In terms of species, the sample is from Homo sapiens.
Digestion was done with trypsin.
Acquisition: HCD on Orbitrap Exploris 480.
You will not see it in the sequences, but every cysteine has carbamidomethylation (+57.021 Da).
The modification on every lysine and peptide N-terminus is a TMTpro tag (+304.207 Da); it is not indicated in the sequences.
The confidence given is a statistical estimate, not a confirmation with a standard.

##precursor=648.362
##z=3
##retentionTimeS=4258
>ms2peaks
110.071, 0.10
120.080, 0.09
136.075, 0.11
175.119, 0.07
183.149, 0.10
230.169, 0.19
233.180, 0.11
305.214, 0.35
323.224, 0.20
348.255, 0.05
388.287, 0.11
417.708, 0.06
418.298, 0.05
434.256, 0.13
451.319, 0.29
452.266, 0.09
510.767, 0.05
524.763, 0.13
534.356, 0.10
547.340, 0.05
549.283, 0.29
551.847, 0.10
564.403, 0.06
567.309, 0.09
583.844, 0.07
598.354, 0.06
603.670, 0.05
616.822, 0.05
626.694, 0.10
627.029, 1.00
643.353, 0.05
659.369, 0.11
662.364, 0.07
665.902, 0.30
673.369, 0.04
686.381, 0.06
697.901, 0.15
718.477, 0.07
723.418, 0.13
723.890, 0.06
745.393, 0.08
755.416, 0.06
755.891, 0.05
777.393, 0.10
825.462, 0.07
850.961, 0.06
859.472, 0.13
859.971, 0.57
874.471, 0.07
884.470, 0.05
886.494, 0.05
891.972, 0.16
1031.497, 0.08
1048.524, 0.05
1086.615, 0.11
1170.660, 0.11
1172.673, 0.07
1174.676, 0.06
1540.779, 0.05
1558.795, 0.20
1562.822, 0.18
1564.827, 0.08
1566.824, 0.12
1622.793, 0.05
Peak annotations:
305.21	intact tag
434.26	b1
451.32	y1
524.76	b6^2
534.36	y2-64
549.28	b2
551.85	y7-64^2
583.84	y7^2
598.35	y2
616.82	b8^2
627.03	prec-64^3
662.36	b3
665.90	y9-64^2
673.37	b9^2
697.90	y9^2
718.48	y4-64
723.42	y10-64^2
755.42	y10^2
777.39	b4
1031.50	b6-17
1048.52	b6
Peptide call: EN(deam)LDRDIALM(ox)K - 99%
Mods: deamidation on N2 and oxidation on M10; Bond coverage: 8 of 10; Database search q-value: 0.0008; Taxon: Homo sapiens